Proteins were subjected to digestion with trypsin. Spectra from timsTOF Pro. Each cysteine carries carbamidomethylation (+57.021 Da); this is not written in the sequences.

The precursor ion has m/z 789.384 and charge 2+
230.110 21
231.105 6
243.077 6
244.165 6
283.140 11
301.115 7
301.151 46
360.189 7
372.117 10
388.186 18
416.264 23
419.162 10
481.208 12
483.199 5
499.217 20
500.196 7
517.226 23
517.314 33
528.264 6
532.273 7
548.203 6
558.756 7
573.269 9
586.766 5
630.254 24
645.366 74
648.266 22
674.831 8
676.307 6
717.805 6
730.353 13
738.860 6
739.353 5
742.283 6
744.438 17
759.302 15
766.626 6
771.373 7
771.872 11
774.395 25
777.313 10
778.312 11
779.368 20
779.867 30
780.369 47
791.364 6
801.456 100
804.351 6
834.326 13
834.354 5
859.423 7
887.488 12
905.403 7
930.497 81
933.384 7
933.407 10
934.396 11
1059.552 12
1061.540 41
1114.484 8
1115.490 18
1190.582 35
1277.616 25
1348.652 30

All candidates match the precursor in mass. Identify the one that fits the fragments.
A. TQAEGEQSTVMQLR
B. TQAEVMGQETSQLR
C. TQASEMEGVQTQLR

Answer: C (TQASEMEGVQTQLR). A count of matched b and y ions gives 7 for A, 7 for B and 20 for C.

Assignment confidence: very strong, 99%
Fragment matches:
801.46 → y7
930.50 → y8
645.37 → y5
780.37 → precursor-H2O(2+)
301.15 → b3
1061.54 → y9
1190.58 → y10
517.31 → y4
1348.65 → y12
1277.62 → y11
630.25 → b6-H2O
416.26 → y3
517.23 → b5
648.27 → b6
230.11 → b2
499.22 → b5-H2O
388.19 → b4
744.44 → y6
759.30 → b7-H2O
834.33 → b8
730.35 → y13-NH3(2+)
283.14 → b3-H2O
777.31 → b7
933.41 → b9
419.16 → internal-ASEM
674.83 → y12(2+)
500.20 → b5-NH3
905.40 → a9
360.19 → a4
738.86 → y13(2+)